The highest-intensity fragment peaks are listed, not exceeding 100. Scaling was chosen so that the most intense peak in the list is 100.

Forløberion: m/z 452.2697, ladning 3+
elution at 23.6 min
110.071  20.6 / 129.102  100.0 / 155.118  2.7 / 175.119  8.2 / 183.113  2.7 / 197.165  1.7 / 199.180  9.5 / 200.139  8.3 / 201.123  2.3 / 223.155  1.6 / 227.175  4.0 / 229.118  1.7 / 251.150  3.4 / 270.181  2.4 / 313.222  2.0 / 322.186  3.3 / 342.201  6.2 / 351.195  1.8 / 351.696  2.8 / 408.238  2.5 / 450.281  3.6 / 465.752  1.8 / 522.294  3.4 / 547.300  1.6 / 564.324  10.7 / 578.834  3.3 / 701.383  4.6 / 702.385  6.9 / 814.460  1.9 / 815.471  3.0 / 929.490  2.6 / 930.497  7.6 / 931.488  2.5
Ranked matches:
1. AKLLDLHNKFR, 0.50
2. AKILDIHNKFR, 0.50
I/L variants: identical fragment masses.
Measured neutral mass: 1353.787 Da
Interpreted peaks (best match):
110.071: imm(H)
175.119: y1
183.113: b2-NH3
200.139: b2
313.222: b3
322.186: y2
342.201: int(LLD)
351.195: y5(2+)
450.281: y3
547.300: y4-NH3
564.324: y4
701.383: y5
814.460: y6
929.490: y7

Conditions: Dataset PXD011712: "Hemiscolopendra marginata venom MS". Material from Hemiscolopendra marginata was analysed. The sample: material: whole venom; treatment: spiked with E. coli protein standards. The digestion used trypsin. Spectra from Q Exactive.